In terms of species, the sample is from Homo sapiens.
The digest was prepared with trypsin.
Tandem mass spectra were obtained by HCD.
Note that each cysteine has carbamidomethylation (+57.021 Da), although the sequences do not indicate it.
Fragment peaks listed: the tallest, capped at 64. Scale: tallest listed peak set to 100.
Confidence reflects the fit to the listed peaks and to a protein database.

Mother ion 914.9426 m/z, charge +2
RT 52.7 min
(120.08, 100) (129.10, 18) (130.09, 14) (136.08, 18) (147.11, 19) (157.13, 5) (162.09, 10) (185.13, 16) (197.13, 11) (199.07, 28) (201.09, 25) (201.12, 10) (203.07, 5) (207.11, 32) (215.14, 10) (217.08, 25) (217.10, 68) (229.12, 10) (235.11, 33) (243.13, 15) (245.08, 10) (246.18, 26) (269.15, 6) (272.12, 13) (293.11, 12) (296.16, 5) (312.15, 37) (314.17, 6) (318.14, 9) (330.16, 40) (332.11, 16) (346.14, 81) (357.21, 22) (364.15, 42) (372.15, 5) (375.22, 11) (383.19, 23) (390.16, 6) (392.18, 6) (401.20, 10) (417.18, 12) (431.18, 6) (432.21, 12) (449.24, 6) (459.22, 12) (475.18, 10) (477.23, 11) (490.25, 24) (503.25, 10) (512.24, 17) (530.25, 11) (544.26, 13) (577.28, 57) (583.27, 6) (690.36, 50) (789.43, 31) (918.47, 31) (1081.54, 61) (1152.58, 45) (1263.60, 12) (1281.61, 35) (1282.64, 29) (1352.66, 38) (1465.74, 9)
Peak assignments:
- imm F, 120.08
- y1-H2O, 129.10
- y1-NH3, 130.09
- imm Y, 136.08
- y1, 147.11
- internal-LA-CO, 157.13
- internal-LA, 185.13
- internal-SQ(+0.98)-H2O, 199.07
- internal-AE, 201.09
- internal-LS, 201.12
- internal-SD, 203.07
- a2, 207.11
- internal-Q(+0.98)L-CO, 215.14
- internal-SQ(+0.98), 217.08
- b2-H2O, 217.10
- internal-EV, 229.12
- b2, 235.11
- internal-Q(+0.98)L, 243.13
- internal-DE, 245.08
- y2, 246.18
- internal-AEA, 272.12
- internal-YE, 293.11
- internal-SQ(+0.98)L-H2O, 312.15
- internal-Q(+0.98)LA, 314.17
- internal-SQ(+0.98)L, 330.16
- internal-SDE, 332.11
- b3-H2O, 346.14
- y3-H2O, 357.21
- b3, 364.15
- y3, 375.22
- internal-YEV, 392.18
- internal-SQ(+0.98)LA, 401.20
- internal-SDEV, 431.18
- a4, 449.24
- b4-H2O, 459.22
- b4, 477.23
- y4, 490.25
- b5-H2O, 530.25
- y5, 577.28
- y6, 690.36
- y7, 789.43
- y8, 918.47
- y9, 1081.54
- y10, 1152.58
- y11-H2O, 1263.60
- y11, 1281.61
- y12, 1352.66
- y13, 1465.74
Rank 1: FSQ(+0.98)LAEAYEVLSDEVK 99%
Mass error: -3.9 ppm; Source protein: DnaJ homolog subfamily A member 3, mitochondrial (DNAJA3, Q96EY1); Location: 135-150; Species: Homo sapiens; Neutral mass: 1827.871 Da